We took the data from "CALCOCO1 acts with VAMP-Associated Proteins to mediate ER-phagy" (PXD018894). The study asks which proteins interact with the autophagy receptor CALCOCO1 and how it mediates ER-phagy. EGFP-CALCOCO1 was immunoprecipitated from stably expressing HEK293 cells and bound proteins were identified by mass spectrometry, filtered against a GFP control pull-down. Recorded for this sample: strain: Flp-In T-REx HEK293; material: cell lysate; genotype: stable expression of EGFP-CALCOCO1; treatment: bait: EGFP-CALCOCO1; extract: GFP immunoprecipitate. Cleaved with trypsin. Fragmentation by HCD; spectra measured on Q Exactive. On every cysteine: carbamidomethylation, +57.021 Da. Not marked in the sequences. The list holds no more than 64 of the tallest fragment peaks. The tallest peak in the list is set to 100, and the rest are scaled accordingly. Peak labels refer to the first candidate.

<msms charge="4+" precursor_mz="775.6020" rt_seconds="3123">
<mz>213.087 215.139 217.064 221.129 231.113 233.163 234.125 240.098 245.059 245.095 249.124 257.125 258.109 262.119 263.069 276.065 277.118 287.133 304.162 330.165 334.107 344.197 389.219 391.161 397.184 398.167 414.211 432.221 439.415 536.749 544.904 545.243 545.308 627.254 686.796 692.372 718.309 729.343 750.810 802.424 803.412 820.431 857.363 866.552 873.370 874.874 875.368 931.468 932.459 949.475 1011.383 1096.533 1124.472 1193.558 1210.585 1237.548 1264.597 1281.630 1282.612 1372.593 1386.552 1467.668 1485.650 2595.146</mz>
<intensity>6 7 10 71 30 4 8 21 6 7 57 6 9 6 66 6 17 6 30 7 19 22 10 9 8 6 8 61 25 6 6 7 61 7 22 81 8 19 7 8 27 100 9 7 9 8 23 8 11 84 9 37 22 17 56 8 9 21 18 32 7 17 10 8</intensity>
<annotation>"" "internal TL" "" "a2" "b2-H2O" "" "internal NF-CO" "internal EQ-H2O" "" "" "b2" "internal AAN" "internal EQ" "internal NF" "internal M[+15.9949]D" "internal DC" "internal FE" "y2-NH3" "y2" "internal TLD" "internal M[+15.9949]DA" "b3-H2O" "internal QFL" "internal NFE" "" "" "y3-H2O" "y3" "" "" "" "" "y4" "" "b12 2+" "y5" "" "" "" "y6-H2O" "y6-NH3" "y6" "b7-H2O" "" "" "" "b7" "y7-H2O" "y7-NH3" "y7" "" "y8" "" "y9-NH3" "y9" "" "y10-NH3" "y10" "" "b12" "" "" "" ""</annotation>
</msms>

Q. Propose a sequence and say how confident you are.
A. FTLDCTHPVEDGIM[+15.9949]DAANFEQFLQER
Probability correct: 0.99